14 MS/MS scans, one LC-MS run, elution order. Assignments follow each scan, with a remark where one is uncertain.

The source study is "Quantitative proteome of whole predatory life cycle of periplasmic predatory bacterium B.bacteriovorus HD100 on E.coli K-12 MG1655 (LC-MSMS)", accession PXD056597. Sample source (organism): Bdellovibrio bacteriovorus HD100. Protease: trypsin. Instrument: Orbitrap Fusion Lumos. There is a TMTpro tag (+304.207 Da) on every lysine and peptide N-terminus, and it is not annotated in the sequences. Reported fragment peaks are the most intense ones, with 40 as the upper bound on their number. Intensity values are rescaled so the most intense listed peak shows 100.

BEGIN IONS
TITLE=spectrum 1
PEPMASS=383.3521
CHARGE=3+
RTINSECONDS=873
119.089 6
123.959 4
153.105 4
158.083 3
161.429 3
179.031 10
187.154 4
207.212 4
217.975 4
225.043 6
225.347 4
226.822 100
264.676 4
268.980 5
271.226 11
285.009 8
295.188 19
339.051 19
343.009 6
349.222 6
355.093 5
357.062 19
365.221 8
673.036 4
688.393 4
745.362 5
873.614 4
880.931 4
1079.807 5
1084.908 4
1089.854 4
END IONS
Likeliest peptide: unassigned

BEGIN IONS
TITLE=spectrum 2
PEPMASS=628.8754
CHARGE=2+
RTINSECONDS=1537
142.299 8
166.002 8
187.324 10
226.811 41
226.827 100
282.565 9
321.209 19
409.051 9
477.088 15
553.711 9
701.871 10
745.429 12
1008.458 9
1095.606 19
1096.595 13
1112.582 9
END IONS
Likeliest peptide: not identified

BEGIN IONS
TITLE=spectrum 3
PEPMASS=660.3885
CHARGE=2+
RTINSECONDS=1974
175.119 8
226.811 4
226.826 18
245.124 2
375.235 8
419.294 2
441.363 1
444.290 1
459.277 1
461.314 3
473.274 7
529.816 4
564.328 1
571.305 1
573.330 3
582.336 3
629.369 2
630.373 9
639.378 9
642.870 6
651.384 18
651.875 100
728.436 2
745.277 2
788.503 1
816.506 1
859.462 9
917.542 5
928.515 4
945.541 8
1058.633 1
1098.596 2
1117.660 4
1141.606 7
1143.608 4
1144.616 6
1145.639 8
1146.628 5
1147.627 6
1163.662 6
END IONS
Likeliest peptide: RGQVAELSR (medium, 70%) / something else (very low, 30%)
Ion assignments: 175.119 = y1, 245.124 = y2-NH3, 375.235 = y3, 461.314 = b1, 473.274 = b6^2, 529.816 = b7^2, 564.328 = b8-H2O^2, 573.330 = b8^2, 629.369 = b3-NH3, 651.384 = p-H2O^2, 651.875 = p-NH3^2, 728.436 = b4-NH3, 788.503 = a5, 816.506 = b5, 859.462 = y8, 917.542 = a6, 928.515 = b6-NH3, 945.541 = b6, 1058.633 = b7

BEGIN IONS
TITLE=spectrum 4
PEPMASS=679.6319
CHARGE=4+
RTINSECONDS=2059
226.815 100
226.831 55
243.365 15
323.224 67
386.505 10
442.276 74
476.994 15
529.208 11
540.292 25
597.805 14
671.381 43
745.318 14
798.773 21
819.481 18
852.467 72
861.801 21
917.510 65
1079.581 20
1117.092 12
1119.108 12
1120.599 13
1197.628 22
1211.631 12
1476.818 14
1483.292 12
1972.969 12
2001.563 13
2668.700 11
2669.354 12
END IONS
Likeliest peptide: none found

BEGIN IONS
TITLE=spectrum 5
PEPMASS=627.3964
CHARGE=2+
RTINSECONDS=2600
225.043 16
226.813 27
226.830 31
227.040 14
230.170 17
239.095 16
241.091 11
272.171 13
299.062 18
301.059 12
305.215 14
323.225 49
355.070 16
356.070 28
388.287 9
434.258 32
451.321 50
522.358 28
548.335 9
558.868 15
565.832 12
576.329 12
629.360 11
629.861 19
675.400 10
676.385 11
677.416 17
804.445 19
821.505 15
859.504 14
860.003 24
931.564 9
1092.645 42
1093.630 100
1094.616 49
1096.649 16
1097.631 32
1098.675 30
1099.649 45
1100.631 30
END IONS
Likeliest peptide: unidentified

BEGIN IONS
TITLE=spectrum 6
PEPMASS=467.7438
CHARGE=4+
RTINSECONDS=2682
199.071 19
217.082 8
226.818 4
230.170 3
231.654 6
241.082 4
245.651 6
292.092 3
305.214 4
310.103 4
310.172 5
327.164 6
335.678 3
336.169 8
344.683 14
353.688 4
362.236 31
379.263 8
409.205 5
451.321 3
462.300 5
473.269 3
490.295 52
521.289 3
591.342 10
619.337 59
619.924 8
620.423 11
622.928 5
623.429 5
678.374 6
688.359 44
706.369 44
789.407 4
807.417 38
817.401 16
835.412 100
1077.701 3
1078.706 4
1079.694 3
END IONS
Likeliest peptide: unassigned

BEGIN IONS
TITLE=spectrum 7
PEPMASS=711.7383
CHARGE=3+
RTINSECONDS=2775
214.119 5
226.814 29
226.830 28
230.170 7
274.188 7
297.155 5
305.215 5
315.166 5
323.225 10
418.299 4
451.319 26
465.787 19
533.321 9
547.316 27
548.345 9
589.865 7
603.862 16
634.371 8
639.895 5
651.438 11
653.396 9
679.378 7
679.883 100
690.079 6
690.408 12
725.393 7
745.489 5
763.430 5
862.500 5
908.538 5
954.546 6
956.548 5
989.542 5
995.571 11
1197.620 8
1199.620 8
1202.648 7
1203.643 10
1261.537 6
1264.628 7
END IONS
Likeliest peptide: none found

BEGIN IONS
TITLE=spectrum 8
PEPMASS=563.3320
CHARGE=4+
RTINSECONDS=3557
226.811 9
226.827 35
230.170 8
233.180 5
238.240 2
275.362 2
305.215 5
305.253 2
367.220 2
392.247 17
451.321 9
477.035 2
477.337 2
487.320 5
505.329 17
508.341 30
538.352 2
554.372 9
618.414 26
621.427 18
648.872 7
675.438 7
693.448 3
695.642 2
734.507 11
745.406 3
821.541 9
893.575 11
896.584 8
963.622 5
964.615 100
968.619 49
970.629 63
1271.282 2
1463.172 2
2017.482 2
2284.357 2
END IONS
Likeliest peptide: not identified

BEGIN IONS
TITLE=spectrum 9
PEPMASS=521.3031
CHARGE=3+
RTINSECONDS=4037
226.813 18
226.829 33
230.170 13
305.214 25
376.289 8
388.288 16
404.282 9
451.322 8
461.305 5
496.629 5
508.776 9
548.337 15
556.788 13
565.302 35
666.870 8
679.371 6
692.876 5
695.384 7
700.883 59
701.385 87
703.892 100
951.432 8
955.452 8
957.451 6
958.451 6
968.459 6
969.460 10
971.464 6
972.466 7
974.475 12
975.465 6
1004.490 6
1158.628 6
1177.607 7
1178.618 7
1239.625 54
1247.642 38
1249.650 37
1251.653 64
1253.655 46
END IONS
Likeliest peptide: none found

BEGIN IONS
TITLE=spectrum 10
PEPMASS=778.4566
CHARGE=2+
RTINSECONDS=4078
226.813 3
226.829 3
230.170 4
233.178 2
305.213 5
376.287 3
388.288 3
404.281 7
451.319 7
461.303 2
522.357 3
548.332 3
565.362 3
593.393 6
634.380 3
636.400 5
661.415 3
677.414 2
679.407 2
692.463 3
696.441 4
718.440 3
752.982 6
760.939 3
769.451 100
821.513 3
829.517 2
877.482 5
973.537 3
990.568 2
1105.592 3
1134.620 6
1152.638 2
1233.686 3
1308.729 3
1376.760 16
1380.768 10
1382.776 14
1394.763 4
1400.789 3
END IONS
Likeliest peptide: none found

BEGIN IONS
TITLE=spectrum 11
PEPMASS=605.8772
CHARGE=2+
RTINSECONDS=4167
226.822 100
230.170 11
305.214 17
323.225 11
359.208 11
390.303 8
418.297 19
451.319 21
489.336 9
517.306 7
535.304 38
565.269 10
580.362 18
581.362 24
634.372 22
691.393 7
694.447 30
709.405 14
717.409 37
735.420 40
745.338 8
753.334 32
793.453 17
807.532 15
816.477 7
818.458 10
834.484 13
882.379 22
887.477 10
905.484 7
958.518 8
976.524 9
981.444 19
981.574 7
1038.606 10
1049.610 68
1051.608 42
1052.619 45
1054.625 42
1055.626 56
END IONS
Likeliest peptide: unidentified
Seems to contain ions of: TEVTVVEGMQFDR (3+), giving 535.304 = b2, 565.269 = y4, 634.372 = b3, 735.420 = b4, 753.334 = y6, 834.484 = b5, 882.379 = y7, 981.444 = y8

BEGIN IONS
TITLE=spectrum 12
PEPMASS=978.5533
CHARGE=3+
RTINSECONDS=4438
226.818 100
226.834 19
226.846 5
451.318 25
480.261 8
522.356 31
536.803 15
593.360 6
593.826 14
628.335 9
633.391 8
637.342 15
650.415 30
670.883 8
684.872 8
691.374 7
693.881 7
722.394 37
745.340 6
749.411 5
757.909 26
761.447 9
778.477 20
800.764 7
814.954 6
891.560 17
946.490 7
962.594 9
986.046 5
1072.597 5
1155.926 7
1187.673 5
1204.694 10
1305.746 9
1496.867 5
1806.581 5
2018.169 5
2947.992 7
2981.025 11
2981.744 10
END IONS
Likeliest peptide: no reliable match

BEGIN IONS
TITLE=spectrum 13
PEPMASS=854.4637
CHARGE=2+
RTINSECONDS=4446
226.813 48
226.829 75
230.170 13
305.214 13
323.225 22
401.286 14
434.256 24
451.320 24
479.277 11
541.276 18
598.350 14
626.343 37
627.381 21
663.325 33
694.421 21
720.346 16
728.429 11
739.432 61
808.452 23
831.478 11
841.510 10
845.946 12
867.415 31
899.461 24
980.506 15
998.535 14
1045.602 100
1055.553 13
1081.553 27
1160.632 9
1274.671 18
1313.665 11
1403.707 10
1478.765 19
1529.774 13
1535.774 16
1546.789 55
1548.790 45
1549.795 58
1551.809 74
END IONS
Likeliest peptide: unassigned

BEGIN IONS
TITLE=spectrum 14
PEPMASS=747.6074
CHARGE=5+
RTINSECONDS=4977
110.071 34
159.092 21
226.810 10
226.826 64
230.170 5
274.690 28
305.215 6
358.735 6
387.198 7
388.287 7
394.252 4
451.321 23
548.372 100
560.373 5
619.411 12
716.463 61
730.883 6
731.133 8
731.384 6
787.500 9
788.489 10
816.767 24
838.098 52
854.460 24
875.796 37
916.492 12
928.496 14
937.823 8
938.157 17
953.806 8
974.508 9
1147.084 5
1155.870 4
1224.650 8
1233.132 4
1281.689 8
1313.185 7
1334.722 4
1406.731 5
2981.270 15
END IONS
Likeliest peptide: no peptide assigned